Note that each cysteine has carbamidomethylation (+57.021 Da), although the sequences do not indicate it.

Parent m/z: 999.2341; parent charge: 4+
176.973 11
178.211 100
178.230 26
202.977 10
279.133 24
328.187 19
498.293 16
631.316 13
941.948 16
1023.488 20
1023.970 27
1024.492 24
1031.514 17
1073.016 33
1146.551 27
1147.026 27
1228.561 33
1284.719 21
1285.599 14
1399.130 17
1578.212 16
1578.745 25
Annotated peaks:
y16²⁺ 941.95
y17²⁺ +Y 1023.49
y18²⁺ +V 1073.02
y19²⁺ +M[Oxidation] 1146.55
y23²⁺ 1399.13
b3 +VDI 328.19
b5 +VA 498.29
Peptide matches:
1. VDIVAINDPFIDLNYM[Oxidation]VYMFQYDSTHGKFHGTVK | possible

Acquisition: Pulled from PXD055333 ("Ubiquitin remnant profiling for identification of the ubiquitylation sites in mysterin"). Biological source: Homo sapiens. The digesting enzyme was trypsin. Fragment spectra were generated by HCD and measured on Orbitrap Fusion Lumos.